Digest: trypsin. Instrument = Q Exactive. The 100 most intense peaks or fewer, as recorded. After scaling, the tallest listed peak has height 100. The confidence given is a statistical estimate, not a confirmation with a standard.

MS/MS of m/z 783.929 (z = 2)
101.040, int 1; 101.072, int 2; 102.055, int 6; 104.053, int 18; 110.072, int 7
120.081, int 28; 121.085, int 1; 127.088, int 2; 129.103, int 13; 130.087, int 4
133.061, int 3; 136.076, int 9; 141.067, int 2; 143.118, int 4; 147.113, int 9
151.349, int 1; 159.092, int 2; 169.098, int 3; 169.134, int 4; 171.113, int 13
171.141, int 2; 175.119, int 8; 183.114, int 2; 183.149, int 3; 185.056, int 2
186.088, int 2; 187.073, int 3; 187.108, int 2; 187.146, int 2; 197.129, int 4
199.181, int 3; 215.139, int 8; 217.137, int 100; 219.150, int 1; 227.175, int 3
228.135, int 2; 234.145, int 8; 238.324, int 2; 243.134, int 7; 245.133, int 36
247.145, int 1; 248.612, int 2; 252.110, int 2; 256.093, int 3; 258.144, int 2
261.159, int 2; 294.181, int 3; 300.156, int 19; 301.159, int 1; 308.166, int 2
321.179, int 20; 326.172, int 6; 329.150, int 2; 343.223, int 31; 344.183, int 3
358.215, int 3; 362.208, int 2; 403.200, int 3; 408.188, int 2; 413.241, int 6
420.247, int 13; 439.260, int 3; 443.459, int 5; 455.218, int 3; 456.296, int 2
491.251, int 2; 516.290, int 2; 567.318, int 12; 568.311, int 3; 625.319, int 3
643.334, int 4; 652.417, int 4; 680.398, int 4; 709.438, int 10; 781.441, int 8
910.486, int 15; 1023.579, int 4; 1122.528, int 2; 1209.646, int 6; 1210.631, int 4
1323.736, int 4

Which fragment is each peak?
147.113 y1, 234.145 y2, 321.179 y3, 420.247 y4, 567.318 y5, 680.398 y6, 781.441 y7, 910.486 y8, 1023.579 y9, 1209.646 y11, 245.133 b2, 358.215 b3, 129.103 y1-H2O, 130.087 y1-NH3, 217.137 a2, 143.118 LG-CO internal, 169.098 VS-H2O internal, 171.113 LG internal, 187.073 GE internal, 187.108 VS internal, 187.146 TL-CO internal, 197.129 TL-H2O internal, 199.181 LL-CO internal, 215.139 TL internal, 219.150 FV-CO internal, 227.175 LL internal, 243.134 EI internal, 247.145 FV internal, 261.159 LF internal, 300.156 LGE internal, 326.172 IET-H2O internal, 344.183 IET internal, 362.208 TLF internal, 413.241 LLGE internal, 491.251 ETLF internal, 102.055 immonium E, 104.053 immonium M, 120.081 immonium F, 121.085 immonium F 13C, 301.159 LGE internal 13C

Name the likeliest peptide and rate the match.
MLLGEIETLFVSSK - confident

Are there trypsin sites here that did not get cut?
No missed cleavages.